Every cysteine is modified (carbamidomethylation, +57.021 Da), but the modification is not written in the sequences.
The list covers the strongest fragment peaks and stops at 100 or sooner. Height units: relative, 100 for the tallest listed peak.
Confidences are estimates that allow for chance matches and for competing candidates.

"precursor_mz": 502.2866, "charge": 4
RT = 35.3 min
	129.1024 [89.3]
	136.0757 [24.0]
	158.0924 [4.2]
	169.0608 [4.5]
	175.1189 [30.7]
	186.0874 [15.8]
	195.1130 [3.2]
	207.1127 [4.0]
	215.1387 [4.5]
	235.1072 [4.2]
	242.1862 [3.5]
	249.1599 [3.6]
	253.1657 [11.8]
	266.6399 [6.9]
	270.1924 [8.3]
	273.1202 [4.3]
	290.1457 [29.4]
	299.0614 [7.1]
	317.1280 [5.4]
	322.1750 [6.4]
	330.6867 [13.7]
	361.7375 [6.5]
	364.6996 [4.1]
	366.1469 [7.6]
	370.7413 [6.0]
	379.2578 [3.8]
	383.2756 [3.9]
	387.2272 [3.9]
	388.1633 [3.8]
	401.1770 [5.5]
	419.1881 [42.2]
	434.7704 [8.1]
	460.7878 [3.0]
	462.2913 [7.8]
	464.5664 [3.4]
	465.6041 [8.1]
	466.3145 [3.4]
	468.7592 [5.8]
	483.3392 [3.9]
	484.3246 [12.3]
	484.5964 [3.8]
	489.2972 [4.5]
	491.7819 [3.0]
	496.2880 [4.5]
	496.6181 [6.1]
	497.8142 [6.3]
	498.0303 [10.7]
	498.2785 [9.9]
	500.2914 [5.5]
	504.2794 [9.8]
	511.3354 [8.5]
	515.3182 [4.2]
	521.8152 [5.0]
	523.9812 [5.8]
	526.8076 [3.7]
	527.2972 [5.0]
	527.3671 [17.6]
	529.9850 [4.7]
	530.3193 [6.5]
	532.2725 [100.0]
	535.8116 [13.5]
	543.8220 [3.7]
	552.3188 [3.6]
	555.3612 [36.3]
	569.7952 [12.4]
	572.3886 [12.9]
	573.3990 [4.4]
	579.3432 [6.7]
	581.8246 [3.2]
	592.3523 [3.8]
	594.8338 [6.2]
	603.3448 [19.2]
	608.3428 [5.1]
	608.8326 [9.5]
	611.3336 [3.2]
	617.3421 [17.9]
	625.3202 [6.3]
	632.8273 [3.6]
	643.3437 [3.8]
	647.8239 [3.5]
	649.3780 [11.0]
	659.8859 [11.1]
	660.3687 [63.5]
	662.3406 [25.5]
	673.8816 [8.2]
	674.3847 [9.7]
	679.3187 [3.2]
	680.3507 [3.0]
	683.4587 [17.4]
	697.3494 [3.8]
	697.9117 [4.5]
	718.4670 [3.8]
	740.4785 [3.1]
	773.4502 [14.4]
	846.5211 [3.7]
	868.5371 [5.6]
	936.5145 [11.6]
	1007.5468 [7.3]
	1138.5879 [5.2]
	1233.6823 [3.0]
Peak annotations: 532.2725 = y4, 660.3687 = y5, 419.1881 = y3, 555.3612 = b5, 175.1189 = y1, 290.1457 = y2, 662.3406 = y11++, 136.0757 = Imm-Y, 617.3421 = b11++, 527.3671 = a5, 683.4587 = b6, 186.0874 = int GQ, 773.4502 = y6, 330.6867 = y5++, 535.8116 = b10++, 569.7952 = y9++, 484.3246 = b4, 253.1657 = b2-NH3, 936.5145 = y7, 498.0303 = prec-NH3++++, 498.2785 = prec-NH3++++ isotope, 504.2794 = y8++, 674.3847 = b12++ isotope, 608.8326 = b11-NH3++, 270.1924 = b2, 673.8816 = b12++, 434.7704 = b8++, 366.1469 = int MAY, 1007.5468 = y8, 266.6399 = y4++, 530.3193 = b14+++ isotope, 361.7375 = b7-H2O++, 322.1750 = y5-NH3++, 625.3202 = y10-NH3++, 370.7413 = b7++, 468.7592 = y7++, 868.5371 = b8, 500.2914 = b9++, 401.1770 = y3-H2O, 317.1280 = int GQM, 1138.5879 = y9, 608.3428 = b11-H2O++, 527.2972 = b10-NH3++, 529.9850 = b14+++, 215.1387 = int IT, 273.1202 = y2-NH3, 158.0924 = y1-NH3, 235.1072 = int AY, 207.1127 = int AY-CO, 387.2272 = y6++, 383.2756 = b3, 643.3437 = y5-NH3, 388.1633 = int GQMA, 484.5964 = y12+++, 526.8076 = b10-H2O++, 242.1862 = int IK, 466.3145 = b4-H2O, 740.4785 = b7, 491.7819 = b9-NH3++, 1233.6823 = b11
Potential peptides:
* LRITAKGQMAYIKLEDR | 99%
Mods: none
Theoretical neutral mass: 2005.1143 Da
Mass error: +1.5 ppm
Explained intensity: 71%
Backbone bonds with an ion: 15 of 16
Source protein: Adaptin ear-binding coat-associated protein 2 (NECAP2, Q9NVZ3)
Position in protein: 46-62
Protein's organism: Homo sapiens
Measured neutral mass: 2005.117 Da
Order not shown by the fragments: L1-R2

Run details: Sampled organism(s): Homo sapiens. Proteolysis was carried out with trypsin. How were the ions fragmented? By HCD.